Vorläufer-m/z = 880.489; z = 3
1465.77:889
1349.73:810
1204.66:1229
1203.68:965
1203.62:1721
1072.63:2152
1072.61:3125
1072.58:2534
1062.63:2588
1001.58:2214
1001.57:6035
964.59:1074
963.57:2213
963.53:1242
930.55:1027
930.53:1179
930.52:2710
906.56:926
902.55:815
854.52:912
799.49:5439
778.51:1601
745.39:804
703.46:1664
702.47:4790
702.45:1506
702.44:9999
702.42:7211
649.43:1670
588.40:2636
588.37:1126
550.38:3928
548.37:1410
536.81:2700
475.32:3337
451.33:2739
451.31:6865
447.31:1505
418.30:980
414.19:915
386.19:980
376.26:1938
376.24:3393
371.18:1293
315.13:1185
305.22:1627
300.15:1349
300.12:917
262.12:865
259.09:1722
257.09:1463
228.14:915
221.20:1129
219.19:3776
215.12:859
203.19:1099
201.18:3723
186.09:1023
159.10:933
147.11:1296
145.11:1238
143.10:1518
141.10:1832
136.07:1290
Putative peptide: [iTRAQ8plex]-AVLNPMAAMFGGIVGQEVVK[iTRAQ8plex]
Confidence: confident
Other possibilities: none
PTMs: an iTRAQ 8-plex tag on the N-terminus and an iTRAQ 8-plex tag on K20
Formula: C105[13C]14H199N29[15N]2O31S2
Intensity explained: 33%
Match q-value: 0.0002
Order taken from the database: M9-G12, E17-V18, V19-K20
Marked peaks:
ion	m/z
y2	550.38
y4	778.51
y5	906.56
y6	963.57
y7	1062.63
y8 2+	588.37
b1	376.26
b2	475.32
b3	588.40
b4	702.44
b5	799.49
b6	930.53
b7	1001.58
b8	1072.61
internal FGG	262.12
internal PMAA	371.18

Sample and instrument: The sample analysed here came from Arachis hypogaea. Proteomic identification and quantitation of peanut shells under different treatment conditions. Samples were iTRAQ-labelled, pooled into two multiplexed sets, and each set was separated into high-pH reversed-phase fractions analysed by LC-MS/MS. Sample details: run type: fraction series; material: shell; extract: high-pH reversed-phase peptide fraction; itraq channels: mixed treatment conditions. Proteins were cut into peptides with trypsin. Acquired on TripleTOF 5600.